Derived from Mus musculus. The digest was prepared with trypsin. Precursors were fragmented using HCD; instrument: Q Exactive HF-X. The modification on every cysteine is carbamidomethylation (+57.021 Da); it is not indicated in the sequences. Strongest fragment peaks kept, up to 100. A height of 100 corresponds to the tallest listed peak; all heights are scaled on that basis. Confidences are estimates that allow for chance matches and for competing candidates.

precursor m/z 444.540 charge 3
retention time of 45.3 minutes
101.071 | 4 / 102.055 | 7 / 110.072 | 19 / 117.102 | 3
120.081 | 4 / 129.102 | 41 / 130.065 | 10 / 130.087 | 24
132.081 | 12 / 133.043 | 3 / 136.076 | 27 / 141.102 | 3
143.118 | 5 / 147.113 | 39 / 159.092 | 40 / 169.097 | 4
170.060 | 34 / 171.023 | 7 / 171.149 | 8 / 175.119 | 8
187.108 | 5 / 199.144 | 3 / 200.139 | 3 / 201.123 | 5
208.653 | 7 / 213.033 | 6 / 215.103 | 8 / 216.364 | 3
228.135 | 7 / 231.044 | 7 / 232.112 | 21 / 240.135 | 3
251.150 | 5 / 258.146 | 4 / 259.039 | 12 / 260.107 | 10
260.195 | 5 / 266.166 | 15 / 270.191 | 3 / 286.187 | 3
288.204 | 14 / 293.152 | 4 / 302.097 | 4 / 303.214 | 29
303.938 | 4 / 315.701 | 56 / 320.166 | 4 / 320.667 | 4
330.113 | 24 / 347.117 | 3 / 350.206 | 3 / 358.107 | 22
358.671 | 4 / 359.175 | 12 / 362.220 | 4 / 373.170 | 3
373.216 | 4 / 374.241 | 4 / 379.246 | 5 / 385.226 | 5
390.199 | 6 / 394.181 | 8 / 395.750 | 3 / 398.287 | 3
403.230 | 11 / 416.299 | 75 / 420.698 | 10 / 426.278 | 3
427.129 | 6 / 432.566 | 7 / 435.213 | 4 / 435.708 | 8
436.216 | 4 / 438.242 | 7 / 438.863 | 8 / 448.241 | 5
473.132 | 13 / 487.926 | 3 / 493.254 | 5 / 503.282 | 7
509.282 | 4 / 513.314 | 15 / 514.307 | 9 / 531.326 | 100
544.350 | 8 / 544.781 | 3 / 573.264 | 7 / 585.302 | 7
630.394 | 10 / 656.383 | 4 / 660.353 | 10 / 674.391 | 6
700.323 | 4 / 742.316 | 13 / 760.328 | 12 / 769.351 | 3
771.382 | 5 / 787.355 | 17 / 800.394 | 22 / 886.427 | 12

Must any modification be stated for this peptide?
No, nothing to report.

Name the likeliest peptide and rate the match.
WCVVSDHEATK (very strong, 99%)

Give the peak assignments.
102.055  imm. E
110.072  imm. H
129.102  y1-18
130.087  y1-17
133.043  imm. C(cam)
147.113  y1
159.092  imm. W
293.152  y5^2
347.117  b2
394.181  y7^2
438.863  parent-17^3
448.241  y4
493.254  y9^2
573.264  y10^2
585.302  y5
700.323  y6
769.351  y7-18
787.355  y7
886.427  y8

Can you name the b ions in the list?
b2.

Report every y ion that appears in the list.
y1, y4, y5, y6, y7, y8, y9 and y10.